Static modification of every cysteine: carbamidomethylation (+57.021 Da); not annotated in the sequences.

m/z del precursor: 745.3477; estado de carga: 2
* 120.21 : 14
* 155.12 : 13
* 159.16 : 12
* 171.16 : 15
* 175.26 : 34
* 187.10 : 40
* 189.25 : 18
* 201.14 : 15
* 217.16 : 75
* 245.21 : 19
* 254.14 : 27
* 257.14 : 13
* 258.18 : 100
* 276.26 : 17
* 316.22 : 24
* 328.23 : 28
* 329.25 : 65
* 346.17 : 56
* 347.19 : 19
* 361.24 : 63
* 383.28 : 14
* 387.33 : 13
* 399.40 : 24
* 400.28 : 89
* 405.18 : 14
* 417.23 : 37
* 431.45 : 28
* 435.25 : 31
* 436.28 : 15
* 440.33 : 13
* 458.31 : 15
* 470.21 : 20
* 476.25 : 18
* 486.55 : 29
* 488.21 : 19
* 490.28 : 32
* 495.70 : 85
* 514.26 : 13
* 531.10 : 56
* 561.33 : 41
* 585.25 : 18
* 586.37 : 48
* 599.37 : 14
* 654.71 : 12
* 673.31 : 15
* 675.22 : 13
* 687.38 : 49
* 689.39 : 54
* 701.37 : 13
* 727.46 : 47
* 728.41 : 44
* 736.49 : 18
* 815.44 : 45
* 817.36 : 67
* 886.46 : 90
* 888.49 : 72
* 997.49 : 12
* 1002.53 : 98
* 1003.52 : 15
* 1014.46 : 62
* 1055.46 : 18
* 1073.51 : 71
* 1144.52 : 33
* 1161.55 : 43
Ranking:
1. DAAAFQAQTGEPQR 90%
Modifications: none
Theoretical neutral mass: 1488.6957 Da
Mass error: -10.0 ppm
Explained intensity: 39%
Cleavages seen: 10 of 13
Neutral mass: 1488.681 Da
Stretches of unproven order: D1-A2, G10-E11, P12-Q13
Labelled peaks: 120.21 -> imm(F), 159.16 -> a2, 175.26 -> y1, 187.10 -> b2, 258.18 -> b3, 329.25 -> b4, 383.28 -> y3-NH3, 399.40 -> y7-H2O 2+, 400.28 -> y3, 458.31 -> b5-H2O, 476.25 -> b5, 586.37 -> y5, 675.22 -> b7, 687.38 -> y6, 736.49 -> prec-H2O 2+, 815.44 -> y7, 886.46 -> y8, 997.49 -> y9-NH3, 1014.46 -> y9, 1073.51 -> b11-NH3, 1161.55 -> y10

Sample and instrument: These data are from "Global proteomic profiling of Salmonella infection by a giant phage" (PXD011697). The sample: organism: Salmonella enterica serovar Typhimurium; material: cells; medium: M9CA medium with glucose. Proteins were cut into peptides with trypsin. Acquisition was done on Orbitrap Fusion Lumos. Fragments were measured at unit resolution, so match them within 0.5 m/z.